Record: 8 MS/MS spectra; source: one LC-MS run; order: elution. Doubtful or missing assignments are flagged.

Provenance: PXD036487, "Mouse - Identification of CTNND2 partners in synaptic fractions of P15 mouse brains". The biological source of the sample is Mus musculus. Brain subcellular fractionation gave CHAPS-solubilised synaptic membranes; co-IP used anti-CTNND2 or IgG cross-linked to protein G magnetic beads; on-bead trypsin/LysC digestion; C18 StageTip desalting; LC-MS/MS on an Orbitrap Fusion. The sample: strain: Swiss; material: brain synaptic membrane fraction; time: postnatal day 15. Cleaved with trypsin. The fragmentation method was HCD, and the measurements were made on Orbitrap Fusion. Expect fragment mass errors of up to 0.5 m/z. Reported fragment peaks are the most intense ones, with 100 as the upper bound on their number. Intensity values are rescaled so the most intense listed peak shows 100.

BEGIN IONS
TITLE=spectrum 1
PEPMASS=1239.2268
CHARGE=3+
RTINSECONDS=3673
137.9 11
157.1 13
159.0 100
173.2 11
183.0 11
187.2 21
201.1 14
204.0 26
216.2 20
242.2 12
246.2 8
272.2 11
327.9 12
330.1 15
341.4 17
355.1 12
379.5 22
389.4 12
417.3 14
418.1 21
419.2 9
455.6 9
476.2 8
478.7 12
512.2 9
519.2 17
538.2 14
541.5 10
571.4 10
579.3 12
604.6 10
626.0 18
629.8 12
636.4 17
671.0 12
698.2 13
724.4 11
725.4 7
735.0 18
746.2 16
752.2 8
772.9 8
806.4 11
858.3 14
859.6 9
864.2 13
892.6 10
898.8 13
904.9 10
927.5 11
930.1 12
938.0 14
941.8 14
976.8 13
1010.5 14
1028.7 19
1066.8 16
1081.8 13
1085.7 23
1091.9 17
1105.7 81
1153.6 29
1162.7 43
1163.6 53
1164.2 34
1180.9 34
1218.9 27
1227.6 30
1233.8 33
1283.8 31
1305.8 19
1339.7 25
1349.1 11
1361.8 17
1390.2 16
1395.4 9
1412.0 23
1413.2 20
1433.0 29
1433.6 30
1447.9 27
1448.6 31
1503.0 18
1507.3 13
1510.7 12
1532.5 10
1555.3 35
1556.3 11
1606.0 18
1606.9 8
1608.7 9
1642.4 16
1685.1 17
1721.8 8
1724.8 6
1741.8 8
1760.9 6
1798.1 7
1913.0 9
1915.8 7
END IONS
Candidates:
- VTFSATSQAQELQDPSQHSYYD[-18.0106]SGLEESETPSSK [45%]
- VTFSATSQAQELQDPS[-18.0106]QHSYYDSGLEESETPSSK [15%]
- VTFSATSQAQELQDPSQHSYYDS[-18.0106]GLEESETPSSK [15%]
- VTFSATSQAQELQDPSQHS[-18.0106]YYDSGLEESETPSSK [10%]
The peaks do not settle the modification site.
Precursor neutral mass: 3714.659 Da
Annotated peaks (top candidate): 418.1 (y4+), 519.2 (y5+), 864.2 (y8+), 1163.6 (y11+), 626.0 (y12++), 1510.7 (y14+), 1760.9 (y16+), 1105.7 (y20++), 1162.7 (y21++), 1283.8 (y23++), 1412.0 (y25++), 1447.9 (y26++), 1555.3 (y28++), 1606.0 (y29++), 1685.1 (y31++), 201.1 (b2+), 1233.8 (b22++), 1305.8 (b24++), 1741.8 (b32++), 183.0 (b2-H2O+), 330.1 (b3-H2O+), 417.3 (b4-H2O+), 173.2 (a2+), 579.3 (a6+)

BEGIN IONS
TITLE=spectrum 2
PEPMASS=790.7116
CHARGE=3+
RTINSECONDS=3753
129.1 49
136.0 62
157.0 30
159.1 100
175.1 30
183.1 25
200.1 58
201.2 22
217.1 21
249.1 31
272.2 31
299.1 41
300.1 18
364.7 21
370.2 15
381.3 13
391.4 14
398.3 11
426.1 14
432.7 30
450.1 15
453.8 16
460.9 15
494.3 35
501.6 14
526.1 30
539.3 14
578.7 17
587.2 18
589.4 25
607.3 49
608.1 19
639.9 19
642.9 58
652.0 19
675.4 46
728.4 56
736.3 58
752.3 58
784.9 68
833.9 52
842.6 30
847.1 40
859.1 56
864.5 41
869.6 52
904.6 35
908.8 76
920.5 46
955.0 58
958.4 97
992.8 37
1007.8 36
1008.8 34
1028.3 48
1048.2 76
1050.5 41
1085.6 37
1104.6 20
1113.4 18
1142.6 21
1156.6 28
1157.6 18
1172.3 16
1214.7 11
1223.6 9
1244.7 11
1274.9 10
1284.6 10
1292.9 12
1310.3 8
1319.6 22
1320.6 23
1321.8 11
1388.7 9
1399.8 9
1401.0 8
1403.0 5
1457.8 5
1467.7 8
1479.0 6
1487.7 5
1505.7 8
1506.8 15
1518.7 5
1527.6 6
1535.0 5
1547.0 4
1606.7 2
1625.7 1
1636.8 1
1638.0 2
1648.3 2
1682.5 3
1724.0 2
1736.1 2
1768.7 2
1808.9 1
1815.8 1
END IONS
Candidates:
- DRDITLQQDAYWKELSCER via the M+1 peak [99%]
Chemical formula: C101H157N29O35S; Precursor neutral mass: 2369.113 Da (M+1 peak)
Annotated peaks: 175.1 (y1+), 494.3 (y4+), 607.3 (y5+), 736.3 (y6+), 864.5 (y7+), 432.7 (y7++), 1050.5 (y8+), 1284.6 (y10+), 642.9 (y10++), 1399.8 (y11+), 1527.6 (y12+), 1768.7 (y14+), 752.3 (y18+++), 272.2 (b2+), 842.6 (b7+), 1085.6 (b9+), 1156.6 (b10+), 578.7 (b10++), 1319.6 (b11+), 1505.7 (b12+), 157.0 (y1-H2O+), 589.4 (y5-H2O+), 370.2 (b3-NH3+), 1487.7 (b12-H2O+), 136.0 (Imm-Y), 159.1 (Imm-W), 608.1 (y5+ isotope), 1157.6 (b10+ isotope)

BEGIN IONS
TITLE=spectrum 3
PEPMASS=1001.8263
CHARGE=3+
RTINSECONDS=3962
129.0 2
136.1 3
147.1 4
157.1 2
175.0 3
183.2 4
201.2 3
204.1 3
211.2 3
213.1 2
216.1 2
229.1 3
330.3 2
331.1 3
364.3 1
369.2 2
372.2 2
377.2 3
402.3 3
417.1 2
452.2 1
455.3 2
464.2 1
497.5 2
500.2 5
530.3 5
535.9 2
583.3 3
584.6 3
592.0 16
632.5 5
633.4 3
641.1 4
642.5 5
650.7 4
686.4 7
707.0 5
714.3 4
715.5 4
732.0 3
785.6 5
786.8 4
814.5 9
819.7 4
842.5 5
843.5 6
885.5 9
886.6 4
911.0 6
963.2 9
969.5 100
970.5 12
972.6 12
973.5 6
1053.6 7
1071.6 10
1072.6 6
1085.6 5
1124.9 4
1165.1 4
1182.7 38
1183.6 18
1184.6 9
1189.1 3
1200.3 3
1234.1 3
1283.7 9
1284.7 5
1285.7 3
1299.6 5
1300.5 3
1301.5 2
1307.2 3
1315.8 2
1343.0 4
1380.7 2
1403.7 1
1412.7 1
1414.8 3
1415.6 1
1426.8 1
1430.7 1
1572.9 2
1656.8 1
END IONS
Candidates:
- FSHQTLQQTPMMGTMTPLSAQGVQAGVR via the M+1 peak [99%]
Chemical formula: C127H208N38O40S3; Precursor neutral mass: 3002.457 Da (M+1 peak)
Annotated peaks: 175.0 (y1+), 331.1 (y3+), 402.3 (y4+), 530.3 (y5+), 686.4 (y7+), 814.5 (y8+), 885.5 (y9+), 972.6 (y10+), 1085.6 (y11+), 1182.7 (y12+), 592.0 (y12++), 1283.7 (y13+), 642.5 (y13++), 1572.9 (y16+), 372.2 (b3+), 500.2 (b4+), 714.3 (b6+), 842.5 (b7+), 1071.6 (b9+), 1299.6 (b11+), 1430.7 (b12+), 911.0 (b16++), 843.5 (y17-H2O++), 1307.2 (y25-H2O++), 583.3 (b5-H2O+), 1053.6 (b9-H2O+), 886.6 (y9+ isotope), 973.5 (y10+ isotope), 1072.6 (b9+ isotope), 1183.6 (y12+ isotope), 1284.7 (y13+ isotope), 1300.5 (b11+ isotope)

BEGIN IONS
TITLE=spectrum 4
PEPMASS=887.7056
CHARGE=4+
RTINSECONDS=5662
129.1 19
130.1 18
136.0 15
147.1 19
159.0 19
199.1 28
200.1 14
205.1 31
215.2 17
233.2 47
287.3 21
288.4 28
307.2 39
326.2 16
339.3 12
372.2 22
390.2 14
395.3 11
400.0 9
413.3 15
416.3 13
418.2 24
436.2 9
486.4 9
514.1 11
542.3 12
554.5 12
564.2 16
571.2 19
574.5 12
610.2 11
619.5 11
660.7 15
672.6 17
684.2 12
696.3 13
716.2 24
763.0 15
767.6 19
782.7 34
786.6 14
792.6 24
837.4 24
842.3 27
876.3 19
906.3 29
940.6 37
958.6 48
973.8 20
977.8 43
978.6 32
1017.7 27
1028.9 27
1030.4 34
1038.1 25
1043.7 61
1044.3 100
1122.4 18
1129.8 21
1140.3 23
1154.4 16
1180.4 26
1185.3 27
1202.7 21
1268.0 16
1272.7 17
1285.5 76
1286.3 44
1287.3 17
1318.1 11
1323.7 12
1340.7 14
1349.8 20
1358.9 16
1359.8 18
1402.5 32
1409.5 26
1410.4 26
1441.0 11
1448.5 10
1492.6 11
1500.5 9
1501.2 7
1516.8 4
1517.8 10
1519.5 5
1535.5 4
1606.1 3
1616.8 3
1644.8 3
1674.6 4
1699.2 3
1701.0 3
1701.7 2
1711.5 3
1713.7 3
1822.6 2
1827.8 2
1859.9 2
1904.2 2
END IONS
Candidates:
- MTGQPTITFPISHTMLDEDGTSLNSSILAALRK via the M+2 peak [75%]
Precursor neutral mass: 3546.793 Da (M+2 peak)
Annotated peaks: 147.1 (y1+), 416.3 (y3+), 958.6 (y9+), 1272.7 (y12+), 716.2 (y14++), 1017.7 (y19++), 1180.4 (y22++), 1285.5 (y24++), 1358.9 (y25++), 906.3 (y25+++), 1409.5 (y26++), 977.8 (y27+++), 1043.7 (y29+++), 233.2 (b2+), 418.2 (b4+), 129.1 (y1-H2O+), 767.6 (y7-NH3+), 1349.8 (y25-H2O++), 215.2 (b2-H2O+), 205.1 (a2+), 390.2 (a4+)

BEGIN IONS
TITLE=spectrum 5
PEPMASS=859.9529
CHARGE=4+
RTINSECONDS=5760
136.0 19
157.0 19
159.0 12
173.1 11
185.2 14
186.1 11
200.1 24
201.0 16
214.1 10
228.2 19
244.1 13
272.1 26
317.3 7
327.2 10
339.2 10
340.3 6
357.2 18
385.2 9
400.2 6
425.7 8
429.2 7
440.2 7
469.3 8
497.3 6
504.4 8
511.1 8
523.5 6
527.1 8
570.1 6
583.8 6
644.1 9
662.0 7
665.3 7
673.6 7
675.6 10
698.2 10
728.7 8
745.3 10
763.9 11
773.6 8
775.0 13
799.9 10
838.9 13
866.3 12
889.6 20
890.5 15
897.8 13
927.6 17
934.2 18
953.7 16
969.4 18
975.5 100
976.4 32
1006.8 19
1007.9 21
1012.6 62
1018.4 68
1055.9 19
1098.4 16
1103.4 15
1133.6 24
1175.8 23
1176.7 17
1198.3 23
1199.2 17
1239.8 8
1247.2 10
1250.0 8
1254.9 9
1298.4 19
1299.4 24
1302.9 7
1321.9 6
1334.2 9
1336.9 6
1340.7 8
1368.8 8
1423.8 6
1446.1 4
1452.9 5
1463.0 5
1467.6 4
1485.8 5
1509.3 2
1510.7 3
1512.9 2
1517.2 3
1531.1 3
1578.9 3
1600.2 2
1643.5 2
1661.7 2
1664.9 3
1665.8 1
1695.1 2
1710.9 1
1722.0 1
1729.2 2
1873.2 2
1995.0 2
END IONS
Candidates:
- EAAIQGSLASLEAEQASIRHLGNQMEASLLAVK via the M+1 peak [98%]
Chemical formula: C146H247N43O50S; Precursor neutral mass: 3435.782 Da (M+1 peak)
Annotated peaks: 317.3 (y3+), 159.0 (y3++), 1510.7 (y14+), 934.2 (y17++), 1098.4 (y20++), 1133.6 (y21++), 1198.3 (y22++), 1254.9 (y23++), 1298.4 (y24++), 1334.2 (y25++), 889.6 (y25+++), 975.5 (y28+++), 1055.9 (y30+++), 272.1 (b3+), 385.2 (b4+), 570.1 (b6+), 745.3 (b22+++), 228.2 (y2-H2O+), 1517.2 (y29-H2O++), 173.1 (a2+), 244.1 (a3+), 357.2 (a4+), 969.4 (y18++ or y28-H2O+++)

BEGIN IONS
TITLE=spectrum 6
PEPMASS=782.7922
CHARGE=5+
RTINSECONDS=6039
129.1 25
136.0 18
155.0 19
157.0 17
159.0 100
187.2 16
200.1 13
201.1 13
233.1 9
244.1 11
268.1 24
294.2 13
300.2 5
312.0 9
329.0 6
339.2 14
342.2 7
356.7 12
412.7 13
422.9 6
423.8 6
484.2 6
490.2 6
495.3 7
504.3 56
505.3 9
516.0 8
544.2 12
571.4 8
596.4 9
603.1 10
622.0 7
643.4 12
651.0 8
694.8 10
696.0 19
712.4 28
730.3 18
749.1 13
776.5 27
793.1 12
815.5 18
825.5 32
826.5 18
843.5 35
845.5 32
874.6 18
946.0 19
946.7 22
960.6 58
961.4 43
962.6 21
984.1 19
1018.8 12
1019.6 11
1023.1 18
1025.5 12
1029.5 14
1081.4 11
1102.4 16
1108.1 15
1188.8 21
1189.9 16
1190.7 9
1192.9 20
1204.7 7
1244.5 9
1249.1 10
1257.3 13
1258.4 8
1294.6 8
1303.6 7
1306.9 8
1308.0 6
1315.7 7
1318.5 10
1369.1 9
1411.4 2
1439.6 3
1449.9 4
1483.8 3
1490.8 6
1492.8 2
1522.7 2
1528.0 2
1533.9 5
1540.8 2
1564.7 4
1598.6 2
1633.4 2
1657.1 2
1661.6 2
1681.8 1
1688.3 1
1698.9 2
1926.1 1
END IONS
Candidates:
- HGVSYVSLWPGLVQTEMVKEFMAKEDTPEDPLFK via the M+2 peak [90%]
Chemical formula: C179H271N41O53S2; Precursor neutral mass: 3908.925 Da (M+2 peak)
Annotated peaks: 504.3 (y4+), 845.5 (y7+), 946.7 (y8+), 1318.5 (y11+), 1192.9 (y20++), 1257.3 (y21++), 1306.9 (y22++), 960.6 (y25+++), 1633.4 (y28++), 544.2 (b5+), 643.4 (b6+), 730.3 (b7+), 843.5 (b8+), 1029.5 (b9+), 129.1 (y1-H2O+), 712.4 (b7-H2O+), 825.5 (b8-H2O+), 815.5 (a8+), 294.2 (y2+ or b3+), 136.0 (Imm-Y), 159.0 (Imm-W), 505.3 (y4+ isotope), 826.5 (b8-H2O+ isotope)

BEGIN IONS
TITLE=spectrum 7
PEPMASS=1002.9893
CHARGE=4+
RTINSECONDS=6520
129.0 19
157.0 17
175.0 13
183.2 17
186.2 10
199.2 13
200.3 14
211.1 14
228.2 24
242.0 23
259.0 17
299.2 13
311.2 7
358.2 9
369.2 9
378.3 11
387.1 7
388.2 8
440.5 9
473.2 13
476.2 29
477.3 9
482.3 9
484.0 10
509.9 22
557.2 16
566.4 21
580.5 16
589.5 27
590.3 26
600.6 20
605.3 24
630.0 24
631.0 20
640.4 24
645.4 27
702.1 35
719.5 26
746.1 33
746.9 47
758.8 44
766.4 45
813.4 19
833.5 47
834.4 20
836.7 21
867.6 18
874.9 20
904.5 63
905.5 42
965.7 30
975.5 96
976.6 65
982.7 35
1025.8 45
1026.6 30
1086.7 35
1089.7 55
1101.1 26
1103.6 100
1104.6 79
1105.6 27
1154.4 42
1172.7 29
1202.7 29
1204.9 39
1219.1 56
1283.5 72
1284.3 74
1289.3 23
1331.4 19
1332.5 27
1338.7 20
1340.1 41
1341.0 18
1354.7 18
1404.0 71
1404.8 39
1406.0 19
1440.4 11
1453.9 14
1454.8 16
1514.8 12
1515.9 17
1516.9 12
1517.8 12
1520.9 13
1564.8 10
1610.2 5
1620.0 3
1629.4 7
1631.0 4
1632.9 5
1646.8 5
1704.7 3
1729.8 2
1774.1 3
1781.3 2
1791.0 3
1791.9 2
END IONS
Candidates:
- KERESQMELSALQ[+0.9840]SMMAVQEEELQVQAADLESLTR [75%]
- KERESQMELSALQSMMAVQEEELQVQAADLESLTR via the M+1 peak [10%]
Deamidation and a 13C precursor both add about 1 Da.
Precursor neutral mass: 4007.928 Da
Annotated peaks (top candidate): 476.2 (y4+), 605.3 (y5+), 833.5 (y7+), 904.5 (y8+), 975.5 (y9+), 1103.6 (y10+), 1202.7 (y11+), 509.9 (b8++), 566.4 (b9++), 645.4 (b11++), 702.1 (b12++), 766.4 (b13++), 1025.8 (b18++), 1154.4 (b20++), 1219.1 (b21++), 813.4 (b21+++), 1283.5 (b22++), 1340.1 (b23++), 1404.0 (b24++), 1453.9 (b25++), 1514.8 (b13-NH3+), 1331.4 (b23-H2O++), 477.3 (y4+ isotope), 834.4 (y7+ isotope), 905.5 (y8+ isotope), 1104.6 (y10+ isotope)

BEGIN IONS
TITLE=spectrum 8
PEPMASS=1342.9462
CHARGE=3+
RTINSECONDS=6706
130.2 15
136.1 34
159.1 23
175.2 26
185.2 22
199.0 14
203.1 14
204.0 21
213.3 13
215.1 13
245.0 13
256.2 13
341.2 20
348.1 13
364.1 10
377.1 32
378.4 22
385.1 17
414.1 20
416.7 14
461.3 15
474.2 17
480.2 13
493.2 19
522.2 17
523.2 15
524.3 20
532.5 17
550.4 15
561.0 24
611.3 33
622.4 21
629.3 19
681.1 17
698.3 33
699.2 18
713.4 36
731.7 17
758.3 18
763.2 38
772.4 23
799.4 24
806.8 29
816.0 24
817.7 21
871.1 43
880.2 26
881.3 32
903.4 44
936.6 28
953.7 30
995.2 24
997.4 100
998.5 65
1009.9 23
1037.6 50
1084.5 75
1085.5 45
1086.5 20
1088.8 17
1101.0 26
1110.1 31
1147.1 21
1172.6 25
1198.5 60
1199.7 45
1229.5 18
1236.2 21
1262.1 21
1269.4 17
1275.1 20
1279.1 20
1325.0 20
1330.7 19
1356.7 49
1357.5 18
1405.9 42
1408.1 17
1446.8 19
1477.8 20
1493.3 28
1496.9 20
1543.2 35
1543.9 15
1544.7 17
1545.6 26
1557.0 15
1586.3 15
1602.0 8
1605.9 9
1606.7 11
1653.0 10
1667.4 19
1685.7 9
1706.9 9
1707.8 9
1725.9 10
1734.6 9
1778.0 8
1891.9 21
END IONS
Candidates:
- DSLWNRMPDQISVSEFIAETTEDYN[+0.9840]SPTTSSFTTR [80%]
- DSLWNRMPDQISVSEFIAETTEDYNSPTTSSFTTR via the M+1 peak [10%]
Deamidation and a 13C precursor both add about 1 Da.
Precursor neutral mass: 4025.817 Da
Annotated peaks (top candidate): 175.2 (y1+), 377.1 (y3+), 524.3 (y4+), 611.3 (y5+), 698.3 (y6+), 799.4 (y7+), 997.4 (y9+), 1084.5 (y10+), 1477.8 (y13+), 1606.7 (y14+), 203.1 (b2+), 772.4 (b6+), 903.4 (b7+), 622.4 (b10++), 1356.7 (b11+), 880.2 (b15++), 953.7 (b16++), 1009.9 (b17++), 1110.1 (b19++), 185.2 (b2-H2O+), 1101.0 (b19-H2O++), 1405.9 (b24-H2O++), 1605.9 (b28-H2O++), 136.1 (Imm-Y), 159.1 (Imm-W), 699.2 (y6+ isotope), 998.5 (y9+ isotope), 1085.5 (y10+ isotope), 1357.5 (b11+ isotope)